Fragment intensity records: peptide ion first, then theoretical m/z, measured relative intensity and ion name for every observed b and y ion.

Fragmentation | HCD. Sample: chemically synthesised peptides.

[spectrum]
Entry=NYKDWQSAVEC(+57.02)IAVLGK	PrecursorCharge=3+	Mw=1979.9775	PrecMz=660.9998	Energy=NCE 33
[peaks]
136.074 27 (imm. Y)
147.113 21 (y1)
159.113 3 (y3 2+)
204.134 62 (y2)
278.114 17 (b2)
317.218 65 (y3)
416.287 43 (y4)
418.190 12 (b6 2+)
445.244 5 (y8 2+)
461.706 20 (b7 2+)
487.324 64 (y5)
497.225 10 (b8 2+)
521.235 19 (b4)
600.408 35 (y6)
611.280 3 (b10 2+)
707.315 17 (b5)
760.439 71 (y7)
835.373 15 (b6)
852.443 5 (y15 2+)
889.481 100 (y8)
922.405 10 (b7)
988.550 46 (y9)
993.442 40 (b8)
1059.587 12 (y10)
1092.511 5 (b9)
1146.619 21 (y11)

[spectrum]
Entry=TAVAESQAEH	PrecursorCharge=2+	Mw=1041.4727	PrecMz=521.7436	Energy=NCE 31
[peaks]
156.077 63 (y1)
173.092 88 (b2)
272.160 32 (b3)
285.119 15 (y2)
356.156 12 (y3)
472.240 7 (b5)
571.247 37 (y5)
700.290 44 (y6)
771.327 100 (y7)
870.395 43 (y8)

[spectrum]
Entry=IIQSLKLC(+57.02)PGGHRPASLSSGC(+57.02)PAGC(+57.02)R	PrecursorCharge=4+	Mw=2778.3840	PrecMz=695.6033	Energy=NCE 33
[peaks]
175.119 9 (y1)
227.175 14 (b2)
280.634 28 (y5 2+)
355.234 5 (b3)
360.649 3 (y6 2+)
392.171 11 (y3)
442.266 3 (b4)
463.208 21 (y4)
560.261 100 (y5)
720.292 7 (y6)
742.354 5 (y21 3+)
777.313 12 (y7)
835.386 4 (y16 2+)
851.746 7 (y24 3+)
858.472 5 (b16 2+)
864.345 8 (y8)
889.441 4 (y25 3+)
912.423 26 (y18 2+)
915.014 3 (b17 2+)
951.377 5 (y9)
956.560 4 (b8)
958.530 5 (b18 2+)
992.438 18 (y19 2+)
1030.557 8 (b20 2+)
1048.980 10 (y20 2+)
1110.572 3 (b21 2+)
1113.028 5 (y21 2+)

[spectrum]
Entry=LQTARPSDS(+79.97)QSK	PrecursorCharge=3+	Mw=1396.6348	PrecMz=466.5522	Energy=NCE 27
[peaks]
147.113 3 (y1)
234.145 4 (y2)
242.150 25 (b2)
285.672 1 (b5 2+)
343.198 1 (b3)
362.203 1 (y3)
414.660 2 (y7 2+)
528.229 8 (y9 2+)
529.202 4 (y4)
578.753 100 (y10 2+)
642.783 19 (y11 2+)
828.313 4 (y7)

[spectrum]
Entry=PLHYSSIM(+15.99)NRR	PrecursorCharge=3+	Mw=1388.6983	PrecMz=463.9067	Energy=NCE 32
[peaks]
175.119 29 (y1)
211.144 15 (b2)
348.203 16 (b3)
396.711 4 (y6 2+)
399.711 9 (b7 2+)
440.227 35 (y7 2+)
511.266 11 (b4)
521.759 100 (y8 2+)
590.288 85 (y9 2+)
646.830 31 (y10 2+)
685.330 4 (b6)
798.414 15 (b7)

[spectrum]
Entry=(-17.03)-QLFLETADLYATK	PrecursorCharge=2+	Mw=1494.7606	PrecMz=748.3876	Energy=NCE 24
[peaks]
147.113 6 (y1)
248.160 10 (y2)
319.198 17 (y3)
372.192 54 (b3)
391.208 1 (y7 2+)
482.261 14 (y4)
485.276 44 (b4)
562.795 10 (y10 2+)
595.345 7 (y5)
614.318 22 (b5)
636.330 10 (y11 2+)
710.372 23 (y6)
715.366 11 (b6)
781.409 34 (y7)
786.403 2 (b7)
882.457 100 (y8)
901.430 5 (b8)
1011.499 70 (y9)
1014.514 5 (b9)
1124.583 10 (y10)
1177.578 2 (b10)

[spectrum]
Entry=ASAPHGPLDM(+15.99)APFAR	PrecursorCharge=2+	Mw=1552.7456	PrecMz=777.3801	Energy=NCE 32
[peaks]
159.076 5 (b2)
175.119 33 (y1)
230.114 5 (b3)
246.156 4 (y2)
327.166 14 (b4)
393.224 1 (y3)
464.225 44 (b5)
490.277 27 (y4)
497.227 1 (b10 2+)
517.260 3 (y9 2+)
521.247 43 (b6)
532.745 1 (b11 2+)
545.771 8 (y10 2+)
561.314 15 (y5)
614.301 55 (y11 2+)
618.299 7 (b7)
662.827 100 (y12 2+)
690.324 2 (b14 2+)
698.346 12 (y13 2+)
708.350 34 (y6)
731.383 5 (b8)
741.862 7 (y14 2+)
823.377 10 (y7)
846.410 19 (b9)
936.461 3 (y8)
993.446 4 (b10)
1033.514 47 (y9)
1064.483 7 (b11)
1090.535 84 (y10)
1161.536 1 (b12)
1227.594 18 (y11)
1324.647 7 (y12)
1379.641 2 (b14)

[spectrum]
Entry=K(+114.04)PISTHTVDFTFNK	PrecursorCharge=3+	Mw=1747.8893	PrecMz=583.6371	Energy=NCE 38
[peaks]
147.113 55 (y1)
261.156 100 (y2)
340.198 17 (b2)
389.714 16 (b6 2+)
408.224 42 (y3)
440.238 26 (b7 2+)
453.282 45 (b3)
489.772 7 (b8 2+)
509.272 30 (y4)
547.285 45 (b9 2+)
554.775 9 (y9 2+)
620.820 7 (b10 2+)
641.362 21 (b5)
648.815 6 (y11 2+)
656.340 37 (y5)
671.344 4 (b11 2+)
705.357 6 (y12 2+)
744.878 5 (b12 2+)
771.367 35 (y6)
778.421 10 (b6)
870.436 22 (y7)
971.483 21 (y8)
1093.564 6 (b9)
1108.542 8 (y9)
1296.622 5 (y11)

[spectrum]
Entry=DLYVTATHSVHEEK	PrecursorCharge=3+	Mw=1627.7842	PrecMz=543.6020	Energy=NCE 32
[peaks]
147.113 7 (y1)
229.118 40 (b2)
276.155 15 (y2)
392.182 13 (b3)
405.198 8 (y3)
433.212 13 (y7 2+)
483.736 18 (y8 2+)
519.254 18 (y9 2+)
542.257 15 (y4)
569.778 100 (y10 2+)
619.312 70 (y11 2+)
641.325 7 (y5)
700.844 86 (y12 2+)
728.357 23 (y6)
865.416 20 (y7)
966.464 16 (y8)
1037.501 11 (y9)
1138.549 20 (y10)

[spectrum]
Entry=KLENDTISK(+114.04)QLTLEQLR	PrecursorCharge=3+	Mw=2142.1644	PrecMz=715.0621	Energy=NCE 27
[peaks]
175.119 8 (y1)
242.186 3 (b2)
243.140 2 (b4 2+)
288.203 5 (y2)
371.229 3 (b3)
380.222 1 (y6 2+)
416.262 12 (y3)
436.764 1 (y7 2+)
485.272 2 (b4)
500.793 2 (y8 2+)
545.304 31 (y4)
572.304 8 (b9 2+)
600.299 9 (b5)
621.862 11 (y9 2+)
636.333 18 (b10 2+)
658.388 39 (y5)
665.378 15 (y10 2+)
692.875 18 (b11 2+)
701.346 11 (b6)
721.920 2 (y11 2+)
743.399 8 (b12 2+)
759.436 100 (y6)
772.444 2 (y12 2+)
799.941 3 (b13 2+)
814.430 38 (b7)
829.957 1 (y13 2+)
864.462 1 (b14 2+)
872.520 58 (y7)
886.979 2 (y14 2+)
901.463 18 (b8)
928.492 1 (b15 2+)
951.500 5 (y15 2+)
985.034 1 (b16 2+)
1000.579 29 (y8)
1008.042 4 (y16 2+)
1143.600 6 (b9)
1242.716 2 (y9)
1271.659 2 (b10)
1329.749 5 (y10)

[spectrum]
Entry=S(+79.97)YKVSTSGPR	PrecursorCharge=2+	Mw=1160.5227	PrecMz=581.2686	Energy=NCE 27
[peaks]
272.172 1 (y2)
329.193 5 (y3)
416.238 27 (y8 2+)
459.164 1 (b3)
497.769 21 (y9 2+)
517.273 10 (y5)
558.232 4 (b4)
604.305 66 (y6)
703.373 100 (y7)
831.468 8 (y8)